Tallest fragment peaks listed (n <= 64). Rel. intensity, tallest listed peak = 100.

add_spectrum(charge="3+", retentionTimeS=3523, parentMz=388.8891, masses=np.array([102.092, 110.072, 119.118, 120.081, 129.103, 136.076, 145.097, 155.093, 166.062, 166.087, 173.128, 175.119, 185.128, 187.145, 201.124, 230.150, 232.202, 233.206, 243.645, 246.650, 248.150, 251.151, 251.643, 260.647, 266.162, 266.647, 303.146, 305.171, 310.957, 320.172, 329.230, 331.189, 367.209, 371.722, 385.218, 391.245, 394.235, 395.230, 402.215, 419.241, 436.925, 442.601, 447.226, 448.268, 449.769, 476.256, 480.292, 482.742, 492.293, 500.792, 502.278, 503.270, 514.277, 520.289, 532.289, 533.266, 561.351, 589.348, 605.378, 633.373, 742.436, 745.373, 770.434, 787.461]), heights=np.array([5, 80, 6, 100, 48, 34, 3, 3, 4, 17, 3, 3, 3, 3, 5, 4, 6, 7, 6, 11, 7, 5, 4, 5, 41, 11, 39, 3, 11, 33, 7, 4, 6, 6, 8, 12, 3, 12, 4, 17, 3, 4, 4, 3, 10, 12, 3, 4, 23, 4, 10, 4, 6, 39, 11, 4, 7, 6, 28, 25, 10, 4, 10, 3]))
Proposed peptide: YRVTIHKTF [99%]
Elemental formula: C55H85N15O13
Error: +0.3 ppm
Bonds covered: 7 of 8
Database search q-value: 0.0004
Fragment matches: [(120.081, "imm F"), (110.072, "imm H"), (266.162, "HK internal"), (520.289, "b4"), (303.146, "b2-NH3"), (136.076, "imm Y"), (320.172, "b2"), (605.378, "a5"), (633.373, "b5"), (492.293, "y8-H2O^2"), (166.087, "y1"), (419.241, "b3"), (395.230, "y3"), (391.245, "a3"), (266.647, "y4^2"), (532.289, "y4"), (770.434, "b6"), (502.278, "b4-H2O"), (742.436, "a6"), (449.769, "b7^2"), (367.209, "HKT internal"), (514.277, "y4-H2O"), (201.124, "VT internal"), (251.151, "IH internal"), (260.647, "b4^2"), (230.150, "KT internal"), (251.643, "b4-H2O^2"), (402.215, "b3-NH3"), (173.128, "VT-CO internal"), (480.292, "TIHK internal")]

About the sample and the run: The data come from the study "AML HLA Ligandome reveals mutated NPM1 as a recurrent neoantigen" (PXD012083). The biological material was derived from Homo sapiens. Recorded for this sample: material: peripheral blood mononuclear cells; clinical group: acute myeloid leukemia; extract: HLA-bound peptides (immunoprecipitation). The peptides went into the measurement without being digested by a protease. Note that fragmentation was by HCD.